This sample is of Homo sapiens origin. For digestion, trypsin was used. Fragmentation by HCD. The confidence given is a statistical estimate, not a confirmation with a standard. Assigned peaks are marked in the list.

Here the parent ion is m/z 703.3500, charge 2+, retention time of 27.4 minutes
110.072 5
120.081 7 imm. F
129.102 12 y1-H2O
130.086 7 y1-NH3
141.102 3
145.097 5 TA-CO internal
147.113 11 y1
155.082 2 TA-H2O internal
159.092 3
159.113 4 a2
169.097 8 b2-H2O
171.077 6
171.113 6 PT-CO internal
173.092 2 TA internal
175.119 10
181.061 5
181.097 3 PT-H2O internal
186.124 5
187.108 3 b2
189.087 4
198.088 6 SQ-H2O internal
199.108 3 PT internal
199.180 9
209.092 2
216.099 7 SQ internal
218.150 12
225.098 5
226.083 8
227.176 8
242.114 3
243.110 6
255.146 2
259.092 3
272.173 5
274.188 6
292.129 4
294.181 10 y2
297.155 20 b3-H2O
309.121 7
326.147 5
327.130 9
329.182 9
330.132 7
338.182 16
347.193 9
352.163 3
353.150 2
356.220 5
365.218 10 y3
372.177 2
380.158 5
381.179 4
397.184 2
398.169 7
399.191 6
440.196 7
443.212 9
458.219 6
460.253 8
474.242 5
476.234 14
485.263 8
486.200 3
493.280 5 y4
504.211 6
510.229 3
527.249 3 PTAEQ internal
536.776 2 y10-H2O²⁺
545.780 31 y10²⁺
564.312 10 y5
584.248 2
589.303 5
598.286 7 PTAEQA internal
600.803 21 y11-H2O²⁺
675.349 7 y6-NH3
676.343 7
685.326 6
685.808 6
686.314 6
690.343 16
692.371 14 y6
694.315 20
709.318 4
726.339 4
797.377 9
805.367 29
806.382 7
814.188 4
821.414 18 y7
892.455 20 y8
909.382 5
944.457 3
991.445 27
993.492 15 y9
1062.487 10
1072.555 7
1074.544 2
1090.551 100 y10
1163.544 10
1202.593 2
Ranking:
1. VSQPTAEQAQAFK with an M+1 precursor, 0.60
2. VSQ(+0.98)PTAEQAQAFK, 0.30
Observed mass: 1404.685 Da (M+1 peak)